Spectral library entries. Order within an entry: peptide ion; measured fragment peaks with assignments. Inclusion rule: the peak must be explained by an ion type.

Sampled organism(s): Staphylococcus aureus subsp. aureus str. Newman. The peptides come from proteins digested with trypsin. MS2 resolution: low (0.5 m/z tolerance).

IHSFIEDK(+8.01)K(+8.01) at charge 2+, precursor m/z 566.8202
223.21 20 a2
251.12 284 b2
273.26 34 y2-H2O
291.20 208 y2
320.13 33 b3-H2O
338.17 52 b3
406.36 55 y3
501.33 112 y8-H2O^2
510.24 373 y8^2
535.24 46 y4
557.80 999 parent-H2O^2
598.44 44 b5
648.53 41 y5
709.42 17 b6-H2O
727.44 50 b6
795.53 122 y6
796.56 13 y6 M+1
824.56 122 b7-H2O
825.50 25 b7-H2O M+1
842.46 448 b7
843.44 67 b7 M+1
864.53 110 y7-H2O
882.57 863 y7
883.49 92 y7 M+1
960.57 44 b8-H2O
978.59 110 b8
979.60 32 b8 M+1
Confidence in the match: 0.99

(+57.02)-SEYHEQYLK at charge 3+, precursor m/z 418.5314
129.07 38 y1-H2O
147.14 24 y1
246.20 46 a2
256.19 49 b2-H2O
274.13 42 b2
352.36 38 b5^2
400.38 210 y6-H2O^2
409.12 443 a3 or y6^2
481.87 56 y7-H2O^2
490.83 999 y7^2
555.16 90 y8^2
680.44 52 y5
Confidence in the match: 0.85

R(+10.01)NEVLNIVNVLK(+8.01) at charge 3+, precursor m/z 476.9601
155.15 44 y1
255.18 87 b4^2
268.24 58 y2
311.64 135 b5^2
368.56 159 b6^2
404.31 304 y7^2
425.14 522 b7^2
509.32 424 b4
580.42 999 y5
622.39 185 b5
638.03 175 b11^2
693.52 215 y6
736.51 461 b6
790.58 57 y7-NH3
807.47 328 y7
849.57 64 b7
903.69 44 y8-NH3
920.65 42 y8
Confidence in the match: 0.99

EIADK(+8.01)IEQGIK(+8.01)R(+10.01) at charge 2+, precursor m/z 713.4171
429.30 14 b4
491.42 45 y4
499.25 212 y8^2
592.28 168 y10^2
619.54 89 y5
649.10 68 y11^2
660.57 53 b6-H2O
678.55 47 b6
704.30 999 parent-H2O^2
748.52 200 y6
749.61 17 y6 M+1
789.54 19 b7-H2O
807.58 28 b7
861.58 208 y7
862.60 25 y7 M+1
964.61 47 a9
997.70 91 y8
998.59 10 y8 M+1
1105.69 19 b10
1112.69 30 y9
1183.81 36 y10
1223.76 32 b11-H2O
1241.71 49 b11
1242.76 12 b11 M+1
Confidence in the match: 0.99